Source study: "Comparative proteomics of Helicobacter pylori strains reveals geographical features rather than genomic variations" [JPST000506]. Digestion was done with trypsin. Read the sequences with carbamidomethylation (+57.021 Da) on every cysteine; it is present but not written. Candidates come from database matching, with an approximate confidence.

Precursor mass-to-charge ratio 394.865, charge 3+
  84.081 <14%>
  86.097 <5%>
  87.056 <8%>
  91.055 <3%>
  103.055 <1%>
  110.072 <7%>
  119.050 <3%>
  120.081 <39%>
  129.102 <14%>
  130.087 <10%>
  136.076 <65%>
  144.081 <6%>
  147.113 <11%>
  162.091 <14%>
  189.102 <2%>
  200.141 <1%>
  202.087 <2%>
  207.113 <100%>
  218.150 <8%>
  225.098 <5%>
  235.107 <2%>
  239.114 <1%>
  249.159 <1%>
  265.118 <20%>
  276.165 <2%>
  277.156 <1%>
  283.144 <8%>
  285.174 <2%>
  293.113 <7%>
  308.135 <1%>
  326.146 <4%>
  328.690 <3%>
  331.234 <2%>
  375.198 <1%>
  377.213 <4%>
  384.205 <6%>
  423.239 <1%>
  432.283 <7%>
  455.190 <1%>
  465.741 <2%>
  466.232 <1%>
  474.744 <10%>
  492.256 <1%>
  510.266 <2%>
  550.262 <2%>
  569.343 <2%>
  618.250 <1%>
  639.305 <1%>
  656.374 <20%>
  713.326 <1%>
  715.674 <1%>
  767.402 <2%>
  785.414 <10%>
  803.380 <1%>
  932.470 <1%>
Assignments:
imm(K-NH3)	84.081
imm(L/I)	86.097
imm(H)	110.072
imm(F)	120.081
y1-H2O	129.102
y1-NH3	130.087
imm(Y)	136.076
y1	147.113
y2-H2O	200.141
a2	207.113
y2	218.150
internal-SH	225.098
b2	235.107
internal-HT	239.114
internal-YE-CO	265.118
y5-H2O^2	276.165
y5^2	285.174
internal-YE	293.113
internal-SHT-H2O	308.135
internal-SHT	326.146
y6^2	328.690
y3	331.234
y7-H2O^2	384.205
y4	432.283
internal-ESHT	455.190
y8-H2O^2	465.741
y8-NH3^2	466.232
y8^2	474.744
y5	569.343
y6	656.374
y7-H2O	767.402
y7	785.414
What it could be:
#1 SFYESHTLAK, 0.99
Chemical formula: C54H79N13O17 | Calculated monoisotopic mass: 1181.5717 Da | Bond coverage: 8 of 9 | Measured neutral mass: 1181.573 Da | Order taken from the database: S1-F2